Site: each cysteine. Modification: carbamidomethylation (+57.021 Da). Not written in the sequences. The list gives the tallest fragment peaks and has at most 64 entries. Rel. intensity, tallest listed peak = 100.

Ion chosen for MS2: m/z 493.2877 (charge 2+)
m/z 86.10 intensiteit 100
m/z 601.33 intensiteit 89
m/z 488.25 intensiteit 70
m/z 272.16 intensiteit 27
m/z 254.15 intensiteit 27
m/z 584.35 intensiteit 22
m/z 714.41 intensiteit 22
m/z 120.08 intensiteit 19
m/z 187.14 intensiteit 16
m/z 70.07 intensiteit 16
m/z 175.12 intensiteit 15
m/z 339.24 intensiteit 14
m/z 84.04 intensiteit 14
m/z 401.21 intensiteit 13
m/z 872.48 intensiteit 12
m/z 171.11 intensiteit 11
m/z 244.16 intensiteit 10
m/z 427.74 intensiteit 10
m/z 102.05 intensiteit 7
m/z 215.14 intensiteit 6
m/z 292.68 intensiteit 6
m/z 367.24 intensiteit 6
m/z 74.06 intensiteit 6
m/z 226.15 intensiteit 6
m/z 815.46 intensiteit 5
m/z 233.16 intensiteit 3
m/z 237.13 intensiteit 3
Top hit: LGTLLSPER
Match probability: 50%
Competing matches: IGTLLSPER, probability 50%
Fragment assignments, assuming the first:
- imm(L/I), 86.10
- y5, 601.33
- y4, 488.25
- b3, 272.16
- b3-H2O, 254.15
- y6, 714.41
- int TL-CO, 187.14
- imm(P), 70.07
- y1, 175.12
- imm(E-H2O), 84.04
- y3, 401.21
- y8, 872.48
- b2, 171.11
- a3, 244.16
- y8-H2O++, 427.74
- imm(E), 102.05
- int TL, 215.14
- b4-H2O, 367.24
- imm(T), 74.06
- y7, 815.46

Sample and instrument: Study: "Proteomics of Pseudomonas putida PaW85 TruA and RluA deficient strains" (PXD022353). Sample from Pseudomonas putida KT2440. Sample details: strain: PaW85 (KT2440 isogenic); material: whole cells; genotype: wild type; medium: M9 glucose + casamino acids; time: mid-log phase. The peptides come from proteins digested with trypsin. Acquisition was done on LTQ Orbitrap XL.